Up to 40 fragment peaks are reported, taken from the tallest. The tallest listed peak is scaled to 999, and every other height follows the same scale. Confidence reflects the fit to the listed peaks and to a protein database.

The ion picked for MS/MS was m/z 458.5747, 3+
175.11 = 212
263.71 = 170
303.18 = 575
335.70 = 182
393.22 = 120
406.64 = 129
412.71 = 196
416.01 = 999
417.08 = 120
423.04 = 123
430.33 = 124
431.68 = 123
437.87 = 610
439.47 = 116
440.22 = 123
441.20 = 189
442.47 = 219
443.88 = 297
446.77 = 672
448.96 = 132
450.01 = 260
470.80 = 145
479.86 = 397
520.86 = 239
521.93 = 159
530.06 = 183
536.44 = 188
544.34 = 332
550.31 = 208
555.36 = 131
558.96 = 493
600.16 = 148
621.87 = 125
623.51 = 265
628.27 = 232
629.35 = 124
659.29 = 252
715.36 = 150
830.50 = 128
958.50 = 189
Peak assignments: y1 at 175.11 | y2 at 303.18 | y4 at 544.34 | y5 at 659.29 | y7^2 at 430.33 | y9^2 at 558.96 | y10^2 at 623.51 | b5 at 628.27 | b6 at 715.36 | b7 at 830.50 | b8 at 958.50 | b8^2 at 479.86 | b9^2 at 536.44 | b10^2 at 600.16 | b7-H2O^2 at 406.64 | b8-H2O^2 at 470.80 | b7^2 or y10^3 at 416.01 | b5 iso1 at 629.35
Candidate peptides: {"(cam)-AEKELSDQIQR": 0.80, "AE(cam)KELSDQIQR": 0.05, "something unlisted": 0.15}
The fragments leave the site open.
Protein match: Ezrin (EZR, A0A8C0NG72)

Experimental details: The sample is from Canis lupus familiaris. Sample details: strain: MDCK; material: extracellular vesicles from conditioned medium; medium: MEM with 5% exosome-depleted FBS; extract: ultracentrifugation pellet, tryptic digest. Cleaved with trypsin. The measurements were made on LTQ Orbitrap Elite. The fragment scans are low resolution (about ±0.5 m/z).